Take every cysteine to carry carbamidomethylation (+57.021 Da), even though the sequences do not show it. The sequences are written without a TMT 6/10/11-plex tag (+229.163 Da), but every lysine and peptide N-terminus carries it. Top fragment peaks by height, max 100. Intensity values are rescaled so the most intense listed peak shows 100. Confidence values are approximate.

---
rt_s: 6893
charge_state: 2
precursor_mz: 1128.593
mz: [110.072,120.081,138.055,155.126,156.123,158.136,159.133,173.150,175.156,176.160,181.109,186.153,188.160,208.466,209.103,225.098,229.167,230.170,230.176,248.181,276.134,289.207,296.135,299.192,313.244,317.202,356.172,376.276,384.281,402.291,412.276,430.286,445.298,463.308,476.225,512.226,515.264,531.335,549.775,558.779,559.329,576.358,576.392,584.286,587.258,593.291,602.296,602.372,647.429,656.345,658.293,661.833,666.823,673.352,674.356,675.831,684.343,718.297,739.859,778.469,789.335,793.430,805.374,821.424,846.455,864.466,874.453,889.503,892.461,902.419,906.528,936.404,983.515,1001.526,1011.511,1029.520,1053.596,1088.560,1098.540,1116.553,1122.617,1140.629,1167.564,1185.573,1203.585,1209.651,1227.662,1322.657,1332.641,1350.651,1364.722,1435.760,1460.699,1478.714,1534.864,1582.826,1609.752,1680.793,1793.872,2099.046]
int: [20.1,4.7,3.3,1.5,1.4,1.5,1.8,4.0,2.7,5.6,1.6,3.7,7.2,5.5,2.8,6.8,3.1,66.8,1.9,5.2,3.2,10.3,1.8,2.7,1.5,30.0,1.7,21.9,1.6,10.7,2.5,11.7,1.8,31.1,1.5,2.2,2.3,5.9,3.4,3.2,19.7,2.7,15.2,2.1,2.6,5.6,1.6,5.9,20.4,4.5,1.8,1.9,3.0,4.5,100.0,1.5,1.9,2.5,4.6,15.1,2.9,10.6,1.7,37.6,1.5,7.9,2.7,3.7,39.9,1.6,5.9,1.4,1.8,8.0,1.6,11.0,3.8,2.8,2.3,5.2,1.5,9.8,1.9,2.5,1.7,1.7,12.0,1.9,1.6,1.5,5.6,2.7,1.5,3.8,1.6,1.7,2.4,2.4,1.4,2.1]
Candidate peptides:
* SIEDFAHSSFQMALSK (99%)
Modifications: only the fixed ones | Molecular formula: C95[13C]8H160N22[15N]2O30S | Monoisotopic mass: 2255.1662 Da | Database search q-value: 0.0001 | Protein: Isocitrate dehydrogenase [NADP] cytoplasmic (IDH1, O75874) | Observed mass: 2255.171 Da
Peaks accounted for: 376.276 = y1, 463.308 = y2, 576.392 = y3, 647.429 = y4, 778.469 = y5, 906.528 = y6, 1053.596 = y7, 1140.629 = y8, 1227.662 = y9, 1364.722 = y10, 1435.760 = y11, 1582.826 = y12, 317.202 = b1, 430.286 = b2, 559.329 = b3, 674.356 = b4, 821.424 = b5, 892.461 = b6, 1029.520 = b7, 1116.553 = b8, 558.779 = b8²⁺, 1203.585 = b9, 602.296 = b9²⁺, 1350.651 = b10, 675.831 = b10²⁺, 1478.714 = b11, 739.859 = b11²⁺, 1609.752 = b12, 805.374 = b12²⁺, 1680.793 = b13, 1793.872 = b14, 445.298 = y2-H2O, 889.503 = y6-NH3, 1122.617 = y8-H2O, 1209.651 = y9-H2O, 412.276 = b2-H2O, 656.345 = b4-H2O, 874.453 = b6-H2O, 1011.511 = b7-H2O, 1098.540 = b8-H2O, 549.775 = b8-H2O²⁺, 1185.573 = b9-H2O, 593.291 = b9-H2O²⁺, 1332.641 = b10-H2O, 666.823 = b10-H2O²⁺, 1460.699 = b11-H2O, 289.207 = a1, 402.291 = a2, 531.335 = a3, 793.430 = a5, 864.466 = a6, 1001.526 = a7, 1088.560 = a8, 1322.657 = a10, 181.109 = internal AH-CO, 209.103 = internal AH, 225.098 = internal HS, 276.134 = internal FQ, 296.135 = internal AHS, 356.172 = internal FAH, 110.072 = Imm-H, 120.081 = Imm-F, 230.170 = cleaved tag

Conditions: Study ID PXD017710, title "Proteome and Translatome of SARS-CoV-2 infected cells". Organism: Homo sapiens. Methanol/chloroform precipitation, urea lysis, LysC/trypsin digestion, C18 SepPak desalting, TMT labelling, pooling, high-pH reversed-phase fractionation (8 fractions); Q Exactive HF. Sample details: run type: fraction series; material: cells; fraction: 8. Proteins were cut into peptides with trypsin. Fragment spectra were generated by HCD and measured on Q Exactive HF.